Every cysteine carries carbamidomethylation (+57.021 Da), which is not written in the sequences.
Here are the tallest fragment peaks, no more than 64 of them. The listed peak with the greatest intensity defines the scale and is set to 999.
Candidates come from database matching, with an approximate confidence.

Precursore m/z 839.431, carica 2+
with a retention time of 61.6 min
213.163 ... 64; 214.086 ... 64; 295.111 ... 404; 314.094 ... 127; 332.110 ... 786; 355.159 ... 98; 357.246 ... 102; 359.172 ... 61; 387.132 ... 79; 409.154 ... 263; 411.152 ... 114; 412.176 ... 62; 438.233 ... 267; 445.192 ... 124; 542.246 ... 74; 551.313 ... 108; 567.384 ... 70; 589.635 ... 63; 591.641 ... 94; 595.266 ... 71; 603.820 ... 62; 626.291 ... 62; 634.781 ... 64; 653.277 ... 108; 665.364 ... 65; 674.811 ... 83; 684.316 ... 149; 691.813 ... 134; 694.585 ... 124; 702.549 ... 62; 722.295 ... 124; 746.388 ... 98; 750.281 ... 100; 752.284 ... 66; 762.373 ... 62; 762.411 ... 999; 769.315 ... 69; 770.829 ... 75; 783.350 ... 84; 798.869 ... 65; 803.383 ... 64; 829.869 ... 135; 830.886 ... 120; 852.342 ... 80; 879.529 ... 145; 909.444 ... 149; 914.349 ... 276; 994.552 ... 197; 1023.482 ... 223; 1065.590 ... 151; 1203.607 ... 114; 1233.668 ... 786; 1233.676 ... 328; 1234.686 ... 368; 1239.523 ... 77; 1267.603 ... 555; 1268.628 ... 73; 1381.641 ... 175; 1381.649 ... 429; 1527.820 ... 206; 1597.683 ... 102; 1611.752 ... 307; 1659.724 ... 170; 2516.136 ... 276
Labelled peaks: y3 at 357.25; y5 at 567.38; y8 at 879.53; y9 at 994.55; y10 at 1065.59; y12 at 1233.68; b3 at 332.11; b4 at 445.19; b5 at 542.25; b7 at 684.32; y13-NH3++ at 665.36; b3-H2O at 314.09; b6-H2O at 595.27; int PAAD at 355.16; y12 isotope at 1234.69
Ranking: {"ESDLPAADPNTPIPLK": 0.99}
Molecular formula: C74H120N18O26; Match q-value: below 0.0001; From protein: Erythroid differentiation regulatory factor 1 (EDRF1, A0AAA9TFU8); Taxon: Bos taurus; Neutral mass: 1676.847 Da
Apparently also in the isolation window: FM(+15.99)NPFNM(+15.99)PNLYQK [z=2] - b2 at 295.11; b3 at 409.15; y3 at 438.23; y4 at 551.31; b5 at 653.28; y6 at 762.41; y7 at 909.44; b7 at 914.35; y8 at 1023.48; y10 at 1267.60; y11 at 1381.65

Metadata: Sample from Bos taurus. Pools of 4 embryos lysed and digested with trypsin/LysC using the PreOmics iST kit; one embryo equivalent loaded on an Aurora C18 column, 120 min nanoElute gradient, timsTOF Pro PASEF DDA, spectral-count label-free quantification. Experimental condition: material: pool of 4 embryos; time: 8-12 cell stage. The proteins were cleaved with trypsin. Measured on timsTOF.